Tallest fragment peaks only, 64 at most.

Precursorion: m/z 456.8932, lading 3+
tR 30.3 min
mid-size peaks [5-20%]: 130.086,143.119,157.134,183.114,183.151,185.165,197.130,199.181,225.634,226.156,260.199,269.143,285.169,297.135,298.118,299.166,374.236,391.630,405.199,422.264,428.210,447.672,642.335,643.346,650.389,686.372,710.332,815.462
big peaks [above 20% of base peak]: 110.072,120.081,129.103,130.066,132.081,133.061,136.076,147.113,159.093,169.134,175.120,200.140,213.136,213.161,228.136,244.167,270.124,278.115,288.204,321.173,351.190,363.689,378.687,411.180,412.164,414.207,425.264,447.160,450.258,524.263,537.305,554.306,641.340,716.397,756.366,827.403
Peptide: QWNLADSEHLR
Match confidence: 99%
Explained intensity: 36%; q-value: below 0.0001; Precursor neutral mass: 1367.658 Da; Residues whose order the peaks leave open: Q1-L4
Matched peaks: y1 at 175.12 | y2 at 288.20 | y3 at 425.26 | y3²⁺ at 213.14 | y4 at 554.31 | y5 at 641.34 | y5²⁺ at 321.17 | y6 at 756.37 | y6²⁺ at 378.69 | y7 at 827.40 | y7²⁺ at 414.21 | y4-NH3²⁺ at 269.14 | y7-H2O²⁺ at 405.20 | b2-H2O at 297.14 | b2-NH3 at 298.12 | b3-H2O at 411.18 | b3-NH3 at 412.16 | b4-H2O at 524.26 | b6-H2O at 710.33 | H immonium at 110.07 | W immonium at 159.09

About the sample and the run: Digestion of the proteins employed trypsin. Peptide fragmentation: HCD.